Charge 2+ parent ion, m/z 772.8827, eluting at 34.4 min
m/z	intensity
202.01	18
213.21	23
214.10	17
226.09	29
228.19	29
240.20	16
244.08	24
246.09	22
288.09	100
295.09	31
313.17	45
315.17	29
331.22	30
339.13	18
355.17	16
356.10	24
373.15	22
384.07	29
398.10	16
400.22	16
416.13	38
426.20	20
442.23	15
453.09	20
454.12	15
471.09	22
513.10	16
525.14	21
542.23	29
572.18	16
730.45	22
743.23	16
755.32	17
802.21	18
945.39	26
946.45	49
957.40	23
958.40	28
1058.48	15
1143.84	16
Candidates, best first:
* ENSASVNLSNLKPGD, probability 99%
Modifications: none; Calculated mass: 1543.7478 Da; Share of listed intensity explained: 38%; Bonds covered: 6 of 14; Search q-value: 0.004; Protein: Major biofilm matrix component (tasA, P54507); Species: Bacillus subtilis; Neutral mass: 1543.751 Da; Peptide ends: one end was not made by the enzyme
Fragment assignments: 226.09: b2-H2O; 244.08: b2; 288.09: y3; 313.17: b3-H2O; 331.22: b3; 384.07: b4-H2O; 398.10: y4-H2O; 416.13: y4; 471.09: b5-H2O; 730.45: y7; 957.40: y9

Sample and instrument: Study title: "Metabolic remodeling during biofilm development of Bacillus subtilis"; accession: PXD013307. The sample analysed here came from Bacillus subtilis subsp. subtilis NCIB 3610 = ATCC 6051 = DSM 10. The sample was digested using trypsin. The fragments were produced by HCD. Fragment masses are of low resolution, good to about 0.5 m/z.